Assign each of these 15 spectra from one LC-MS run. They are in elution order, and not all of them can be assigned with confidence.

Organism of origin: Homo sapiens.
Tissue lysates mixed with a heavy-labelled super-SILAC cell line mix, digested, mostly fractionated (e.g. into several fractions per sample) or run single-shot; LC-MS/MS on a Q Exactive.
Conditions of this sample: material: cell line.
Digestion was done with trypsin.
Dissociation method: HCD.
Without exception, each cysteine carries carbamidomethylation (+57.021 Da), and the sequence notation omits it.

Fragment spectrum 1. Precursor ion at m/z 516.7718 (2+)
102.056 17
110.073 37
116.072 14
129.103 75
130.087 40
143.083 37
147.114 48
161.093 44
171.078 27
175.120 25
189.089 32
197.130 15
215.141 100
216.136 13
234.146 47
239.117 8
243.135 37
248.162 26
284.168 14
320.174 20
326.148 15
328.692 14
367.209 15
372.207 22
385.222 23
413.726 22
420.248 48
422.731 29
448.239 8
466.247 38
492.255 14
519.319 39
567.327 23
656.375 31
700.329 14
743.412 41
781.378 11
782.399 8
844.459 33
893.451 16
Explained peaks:
y1	147.114
y2	234.146
y4	420.248
y5	519.319
y6	656.375
y6++	328.692
y7	743.412
y7++	372.207
y8	844.459
y8++	422.731
y9++	466.247
b2	189.089
b7	700.329
y1-H2O	129.103
y1-NH3	130.087
y2-H2O	216.136
y6-NH3++	320.174
y8-H2O++	413.726
b2-H2O	171.078
b8-H2O	781.378
a2	161.093
internal TSH	326.148
H immonium	110.073
Putative IDs:
1. TSTSHVSVSK (99%)
Mods: none; Error: +4.2 ppm; Taxon: Homo sapiens

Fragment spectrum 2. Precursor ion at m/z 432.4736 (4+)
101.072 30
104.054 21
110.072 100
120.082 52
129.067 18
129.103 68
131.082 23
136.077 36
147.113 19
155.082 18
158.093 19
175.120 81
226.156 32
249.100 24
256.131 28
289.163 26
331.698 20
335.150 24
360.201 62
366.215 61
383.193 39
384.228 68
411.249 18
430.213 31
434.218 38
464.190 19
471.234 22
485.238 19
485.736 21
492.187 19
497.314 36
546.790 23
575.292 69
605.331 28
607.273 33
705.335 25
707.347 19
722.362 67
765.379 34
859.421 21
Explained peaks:
y1	175.120
y2	289.163
y3	360.201
y5	575.292
y6	722.362
y7	859.421
y7++	430.213
b2	226.156
b4	384.228
b5	497.314
y1-NH3	158.093
y4-NH3	471.234
y6-NH3	705.335
y8-H2O++	485.238
y10-NH3++	607.273
b4-H2O	366.215
internal PG	155.082
internal PGT	256.131
Q immonium	101.072
H immonium	110.072
F immonium	120.082
y8-H2O++ isotope	485.736
Putative IDs:
1. KPGTLQDQHFSQANR (99%)
Mods: none; Error: +6.1 ppm; Taxon: Homo sapiens

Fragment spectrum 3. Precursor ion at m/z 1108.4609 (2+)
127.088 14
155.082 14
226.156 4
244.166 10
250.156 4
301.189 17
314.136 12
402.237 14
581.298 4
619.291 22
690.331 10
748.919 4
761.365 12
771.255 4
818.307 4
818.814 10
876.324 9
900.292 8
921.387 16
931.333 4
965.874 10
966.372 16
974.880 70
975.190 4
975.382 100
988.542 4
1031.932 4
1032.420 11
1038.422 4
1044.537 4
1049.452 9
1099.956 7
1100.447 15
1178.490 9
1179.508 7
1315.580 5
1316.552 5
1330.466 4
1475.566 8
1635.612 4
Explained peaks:
y2	244.166
y3	301.189
y4	402.237
y6	619.291
y7	690.331
y8	761.365
y9	921.387
y10	1049.452
y11	1178.490
y12	1315.580
y13	1475.566
y14	1635.612
y14++	818.307
y17++	974.880
b2	155.082
b6	581.298
b9	1038.422
y2-H2O	226.156
y10-NH3	1032.420
y17-H2O++	965.874
y17-NH3++	966.372
b3-H2O	250.156
b15-H2O++	818.814
a2	127.088
precursor-NH3++	1099.956
internal PTD	314.136
internal PTDCCH	771.255
y17++ isotope	975.382
Putative IDs:
1. GPLPTDCCHEQCAAGCTGPK (99%)
Mods: only the fixed ones; Error: +7.1 ppm; Taxon: Homo sapiens

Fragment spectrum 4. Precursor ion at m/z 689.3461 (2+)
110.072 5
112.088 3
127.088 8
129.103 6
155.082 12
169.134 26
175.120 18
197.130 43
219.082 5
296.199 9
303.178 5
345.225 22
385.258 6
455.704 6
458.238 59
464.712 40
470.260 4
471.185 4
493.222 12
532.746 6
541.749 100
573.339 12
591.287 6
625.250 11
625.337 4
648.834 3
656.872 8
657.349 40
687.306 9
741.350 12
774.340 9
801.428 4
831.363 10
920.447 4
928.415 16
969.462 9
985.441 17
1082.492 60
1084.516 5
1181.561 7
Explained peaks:
y1	175.120
y4	458.238
y7	687.306
y8	774.340
y9	831.363
y10	928.415
y10++	464.712
y11	985.441
y11++	493.222
y12	1082.492
y12++	541.749
y13	1181.561
y13++	591.287
b2	197.130
b3	296.199
b11	920.447
y10-H2O++	455.704
y12-H2O++	532.746
a2	169.134
internal PG-CO	127.088
internal PG	155.082
internal PGSGGN[Deamidated]	471.185
R-NH3 immonium	112.088
Putative IDs:
1. VPVPGPGSGGN[Deamidated]GPER (99%)
Mods: deamidation on N11; Error: +6.7 ppm; Taxon: Homo sapiens

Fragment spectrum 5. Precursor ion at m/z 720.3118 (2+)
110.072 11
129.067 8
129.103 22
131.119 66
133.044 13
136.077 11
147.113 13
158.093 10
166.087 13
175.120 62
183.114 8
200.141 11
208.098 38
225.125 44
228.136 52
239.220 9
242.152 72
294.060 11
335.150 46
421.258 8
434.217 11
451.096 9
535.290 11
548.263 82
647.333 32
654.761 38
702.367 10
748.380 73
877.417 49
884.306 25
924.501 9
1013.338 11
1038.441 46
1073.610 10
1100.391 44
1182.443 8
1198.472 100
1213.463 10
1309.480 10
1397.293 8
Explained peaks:
y1	175.120
y2	335.150
y3	434.217
y8	1038.441
y9	1198.472
b2	242.152
y1-NH3	158.093
y10-H2O++	654.761
b2-NH3	225.125
C(cam) immonium	133.044
Putative IDs:
1. IQCCETVN[Deamidated]VCR (35%)
2. IQCCETVNVCR picked at isotope +1 (35%)
3. IQ[Deamidated]CCETVNVCR (25%)
Taxon: Homo sapiens

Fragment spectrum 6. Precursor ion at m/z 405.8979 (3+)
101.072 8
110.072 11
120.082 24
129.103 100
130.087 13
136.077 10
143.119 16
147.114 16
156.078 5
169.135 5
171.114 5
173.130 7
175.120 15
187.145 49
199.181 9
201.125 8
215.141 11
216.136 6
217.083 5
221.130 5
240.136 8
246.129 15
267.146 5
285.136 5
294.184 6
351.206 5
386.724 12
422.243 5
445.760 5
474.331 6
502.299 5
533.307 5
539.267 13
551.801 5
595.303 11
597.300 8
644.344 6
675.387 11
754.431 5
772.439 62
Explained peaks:
y1	147.114
y2	294.184
y3	351.206
y6	675.387
y7	772.439
y7++	386.724
y10++	551.801
y1-H2O	129.103
y1-NH3	130.087
a2	201.125
internal PPNI	422.243
F immonium	120.082
Putative IDs:
1. LN[Deamidated]SKPPNIGFK (99%)
Mods: deamidation on N2; Error: +4.9 ppm; Taxon: Homo sapiens

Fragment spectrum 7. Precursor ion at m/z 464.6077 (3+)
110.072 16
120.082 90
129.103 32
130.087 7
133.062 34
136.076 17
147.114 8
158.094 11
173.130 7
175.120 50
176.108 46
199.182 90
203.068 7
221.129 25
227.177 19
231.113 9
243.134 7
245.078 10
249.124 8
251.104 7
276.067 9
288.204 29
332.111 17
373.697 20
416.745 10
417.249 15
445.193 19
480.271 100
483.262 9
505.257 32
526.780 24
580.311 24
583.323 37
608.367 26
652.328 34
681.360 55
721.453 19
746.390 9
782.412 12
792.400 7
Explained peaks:
y1	175.120
y4	480.271
y5	608.367
y6	721.453
y8++	483.262
y9++	526.780
y10++	583.323
b2	227.177
y1-NH3	158.094
y7-H2O++	416.745
a2	199.182
internal SD	203.068
internal EL	243.134
internal DE	245.078
internal SDE	332.111
internal LSDE	445.193
H immonium	110.072
Putative IDs:
1. LILSDELKPAHR (99%)
Mods: none; Error: +5.8 ppm; Taxon: Homo sapiens

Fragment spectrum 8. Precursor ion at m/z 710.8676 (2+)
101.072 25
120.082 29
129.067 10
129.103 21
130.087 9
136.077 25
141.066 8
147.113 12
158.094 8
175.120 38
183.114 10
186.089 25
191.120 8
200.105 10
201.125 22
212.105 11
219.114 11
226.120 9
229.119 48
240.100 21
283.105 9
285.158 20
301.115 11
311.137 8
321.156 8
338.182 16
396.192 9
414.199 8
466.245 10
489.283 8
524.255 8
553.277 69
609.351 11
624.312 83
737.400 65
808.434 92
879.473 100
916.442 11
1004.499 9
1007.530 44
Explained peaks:
y1	175.120
y2	338.182
y3	466.245
y4	553.277
y5	624.312
y6	737.400
y7	808.434
y8	879.473
y9	1007.530
b2	229.119
b4	414.199
y1-NH3	158.094
y2-NH3	321.156
b4-H2O	396.192
b5-H2O	524.255
a2	201.125
internal GQ	186.089
internal QA	200.105
internal N[Deamidated]GQ	301.115
Q immonium	101.072
Y immonium	136.077
Putative IDs:
1. LN[Deamidated]GQQAALASQYR (98%)
Mods: deamidation on N2; Error: +7.0 ppm; Taxon: Homo sapiens

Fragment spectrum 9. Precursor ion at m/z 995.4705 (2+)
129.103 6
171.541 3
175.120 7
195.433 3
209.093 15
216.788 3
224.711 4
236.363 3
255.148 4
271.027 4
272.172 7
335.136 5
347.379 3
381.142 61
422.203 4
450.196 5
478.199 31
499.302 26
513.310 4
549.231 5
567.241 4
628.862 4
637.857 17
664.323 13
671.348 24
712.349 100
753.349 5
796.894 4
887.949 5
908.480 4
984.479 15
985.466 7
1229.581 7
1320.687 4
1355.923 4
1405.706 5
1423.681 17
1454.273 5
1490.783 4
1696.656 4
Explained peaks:
y1	175.120
y2	272.172
y5	499.302
y7	671.348
y10	984.479
y13	1229.581
y15	1423.681
y15++	712.349
b6	567.241
y2-NH3	255.148
b2-H2O	209.093
b4-H2O	381.142
b5-H2O	478.199
b6-H2O	549.231
Putative IDs:
1. EPGDPAPPGSTPTN[Deamidated]GDGVAPR (90%)
Mods: deamidation on N14; Error: +9.5 ppm; Taxon: Homo sapiens

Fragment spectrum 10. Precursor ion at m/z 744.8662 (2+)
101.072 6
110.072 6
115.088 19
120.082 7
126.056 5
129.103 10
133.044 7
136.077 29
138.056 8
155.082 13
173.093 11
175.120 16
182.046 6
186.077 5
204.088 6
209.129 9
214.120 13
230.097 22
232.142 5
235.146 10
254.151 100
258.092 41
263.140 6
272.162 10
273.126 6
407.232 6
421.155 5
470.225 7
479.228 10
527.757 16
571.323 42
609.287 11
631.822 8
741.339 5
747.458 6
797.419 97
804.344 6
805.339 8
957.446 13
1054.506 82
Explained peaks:
y1	175.120
y5	571.323
y7	797.419
y8	957.446
y8++	479.228
y9	1054.506
y9++	527.757
y10++	609.287
b2	173.093
b3	272.162
y8-H2O++	470.225
b2-H2O	155.082
b3-H2O	254.151
internal PC-CO	230.097
internal VY-CO	235.146
internal PC	258.092
internal VY	263.140
internal YPC	421.155
C(cam) immonium	133.044
Y immonium	136.077
Putative IDs:
1. ATVYPCPEPAVER (99%)
Mods: only the fixed ones; Error: +6.7 ppm; Taxon: Homo sapiens

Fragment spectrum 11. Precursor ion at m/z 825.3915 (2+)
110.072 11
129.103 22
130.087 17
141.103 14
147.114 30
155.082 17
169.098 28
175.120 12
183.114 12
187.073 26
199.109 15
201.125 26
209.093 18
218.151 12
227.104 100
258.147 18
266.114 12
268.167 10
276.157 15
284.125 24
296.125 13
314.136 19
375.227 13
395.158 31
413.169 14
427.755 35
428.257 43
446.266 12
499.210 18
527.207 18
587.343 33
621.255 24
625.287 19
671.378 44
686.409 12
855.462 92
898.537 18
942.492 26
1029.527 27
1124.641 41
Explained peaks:
y1	147.114
y2	276.157
y3	375.227
y4	446.266
y7	671.378
y9	855.462
y10	942.492
y11	1029.527
b2	209.093
b4	395.158
b6	621.255
y1-H2O	129.103
y1-NH3	130.087
y2-H2O	258.147
y4-H2O	428.257
internal PA-CO	141.103
internal GP	155.082
internal PA	169.098
internal EG	187.073
internal PE-CO	199.109
internal PE	227.104
internal PEG-H2O	266.114
internal PEG	284.125
internal PES-H2O	296.125
internal PES	314.136
internal EGPE	413.169
Putative IDs:
1. [Gln->pyro-Glu]-QPEGPESSPSPAGAVEK (99%)
Mods: cyclisation to pyroglutamate on the N-terminus; Error: +6.3 ppm; Taxon: Homo sapiens

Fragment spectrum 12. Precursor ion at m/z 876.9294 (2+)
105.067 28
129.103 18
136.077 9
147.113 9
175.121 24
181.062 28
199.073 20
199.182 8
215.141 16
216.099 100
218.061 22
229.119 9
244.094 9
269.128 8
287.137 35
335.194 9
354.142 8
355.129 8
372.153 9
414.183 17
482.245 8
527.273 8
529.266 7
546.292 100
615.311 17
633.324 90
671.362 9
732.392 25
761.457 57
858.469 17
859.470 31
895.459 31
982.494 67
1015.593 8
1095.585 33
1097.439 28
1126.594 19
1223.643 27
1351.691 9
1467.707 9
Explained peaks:
y1	147.113
y3	335.194
y5	546.292
y6	633.324
y7	732.392
y8	895.459
y9	982.494
y12	1223.643
y14	1351.691
b2	216.099
b3	287.137
y1-H2O	129.103
y5-NH3	529.266
y6-H2O	615.311
b2-NH3	199.073
b3-H2O	269.128
internal AN[Deamidated]G	244.094
internal QAN[Deamidated]G	372.153
Y immonium	136.077
Putative IDs:
1. SQAN[Deamidated]GAGALSYVSPNTSK (99%)
Mods: deamidation on N4; Error: +6.6 ppm; Taxon: Homo sapiens

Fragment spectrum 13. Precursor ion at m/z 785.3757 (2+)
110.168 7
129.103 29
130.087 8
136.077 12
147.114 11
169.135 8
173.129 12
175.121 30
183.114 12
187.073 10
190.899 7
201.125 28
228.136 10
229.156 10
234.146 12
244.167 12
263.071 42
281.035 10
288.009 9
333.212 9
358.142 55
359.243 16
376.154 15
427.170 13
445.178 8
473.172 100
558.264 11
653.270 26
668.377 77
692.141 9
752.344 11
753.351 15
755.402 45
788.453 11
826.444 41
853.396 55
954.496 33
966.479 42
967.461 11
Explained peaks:
y1	147.114
y2	234.146
y3	333.212
y5	653.270
y6	752.344
y7	853.396
y8	966.479
b3	376.154
y1-H2O	129.103
y1-NH3	130.087
b3-H2O	358.142
b4-H2O	473.172
a2	201.125
internal M[Oxidation]D	263.071
Putative IDs:
1. EVM[Oxidation]DLITVCCVSK (99%)
Mods: oxidation on M3; Error: +7.6 ppm; Taxon: Homo sapiens

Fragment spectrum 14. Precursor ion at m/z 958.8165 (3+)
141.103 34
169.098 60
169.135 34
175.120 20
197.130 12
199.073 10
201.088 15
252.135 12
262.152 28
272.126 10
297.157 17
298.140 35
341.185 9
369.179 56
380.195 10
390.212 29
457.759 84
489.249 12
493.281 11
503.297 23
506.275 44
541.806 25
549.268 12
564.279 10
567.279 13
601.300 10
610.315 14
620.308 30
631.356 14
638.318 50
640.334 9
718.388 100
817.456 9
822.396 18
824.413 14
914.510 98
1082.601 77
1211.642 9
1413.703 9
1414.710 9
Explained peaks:
y1	175.120
y2	262.152
y3	390.212
y4	503.297
y5	631.356
y6	718.388
y7	817.456
y8	914.510
y8++	457.759
y9++	493.281
y10	1082.601
y10++	541.806
y11	1211.642
y13	1413.703
b2	169.098
b3	298.140
b4	369.179
b6	567.279
b7	638.318
b9	822.396
b6-H2O	549.268
b7-H2O	620.308
a2	141.103
a4	341.185
internal PV-CO	169.135
internal PV	197.130
internal AE	201.088
internal AEA	272.126
internal PAQ	297.157
internal PAQTLE	640.334
y13 isotope	1414.710
Putative IDs:
1. PAEAPTAPSPAQTLEN[Deamidated]SEPAPVSQLQSR (95%)
Mods: deamidation on N16; Error: +8.1 ppm; Taxon: Homo sapiens

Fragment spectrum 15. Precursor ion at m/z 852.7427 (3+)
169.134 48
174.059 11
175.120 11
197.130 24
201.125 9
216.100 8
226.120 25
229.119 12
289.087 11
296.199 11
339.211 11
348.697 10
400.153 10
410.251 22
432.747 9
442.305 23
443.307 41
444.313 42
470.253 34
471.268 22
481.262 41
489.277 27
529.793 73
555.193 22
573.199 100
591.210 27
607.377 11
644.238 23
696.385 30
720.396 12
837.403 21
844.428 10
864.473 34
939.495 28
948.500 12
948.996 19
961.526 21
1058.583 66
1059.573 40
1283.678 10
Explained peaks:
y1	175.120
y4	471.268
y6	696.385
y6++	348.697
y8	864.473
y9	961.526
y9++	481.262
y10	1058.583
y10++	529.793
b1	174.059
b2	289.087
b5	591.210
b5-H2O	573.199
b6-H2O	644.238
internal NT	216.100
internal PQ	226.120
Putative IDs:
1. [Acetyl]-MDSNTAPLGPSCPQPPPAPQPQAR (90%)
Mods: acetylation on the N-terminus; Error: +6.5 ppm; Taxon: Homo sapiens